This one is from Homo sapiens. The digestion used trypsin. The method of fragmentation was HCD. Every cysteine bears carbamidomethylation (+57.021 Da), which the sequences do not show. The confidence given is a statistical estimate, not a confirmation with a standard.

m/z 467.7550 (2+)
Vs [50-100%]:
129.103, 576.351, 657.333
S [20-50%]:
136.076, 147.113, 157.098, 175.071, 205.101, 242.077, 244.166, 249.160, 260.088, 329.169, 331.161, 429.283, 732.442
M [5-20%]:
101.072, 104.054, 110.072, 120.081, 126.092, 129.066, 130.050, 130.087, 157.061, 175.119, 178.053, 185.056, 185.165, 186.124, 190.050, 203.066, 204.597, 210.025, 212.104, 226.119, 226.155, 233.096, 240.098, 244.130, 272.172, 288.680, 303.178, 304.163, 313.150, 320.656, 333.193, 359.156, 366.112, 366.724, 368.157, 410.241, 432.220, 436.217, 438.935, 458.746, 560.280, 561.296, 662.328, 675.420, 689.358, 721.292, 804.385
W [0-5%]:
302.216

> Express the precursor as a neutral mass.
Evaluating 2 × (m/z − 1.00728) gives 933.495 Da.

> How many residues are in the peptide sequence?
Length: 9 residues.

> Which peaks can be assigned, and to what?
147.113 -> y(1) +K, 244.166 -> y(2) +P, 429.283 -> y(4) +GK, 576.351 -> y(5) +F, 288.680 -> y(5)++, 675.420 -> y(6) +V, 732.442 -> y(7) +G, 366.724 -> y(7)++, 410.241 -> y(8)++ +S, 203.066 -> b(2) +DS, 260.088 -> b(3) +G, 359.156 -> b(4) +V, 129.103 -> y(1)-H2O, 130.087 -> y(1)-NH3, 226.155 -> y(2)-H2O, 185.056 -> b(2)-H2O, 242.077 -> b(3)-H2O, 175.071 -> a(2), 331.161 -> a(4), 458.746 -> p-H2O++, 226.119 -> internal SGV-H2O, 244.130 -> internal SGV, 333.193 -> internal FGK, 120.081 -> Imm-F

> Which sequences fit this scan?
DSGVFGKPK [almost certain, 99%]

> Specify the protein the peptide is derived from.
Coiled-coil domain-containing protein 174 (CCDC174, Q6PII3), residues 37 to 45.

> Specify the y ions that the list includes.
y1, y2, y4, y5, y6, y7 and y8.

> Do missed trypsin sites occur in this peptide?
The peptide contains none.

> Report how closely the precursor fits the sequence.
From the calculated m/z, 467.7533, an error of +3.7 ppm follows.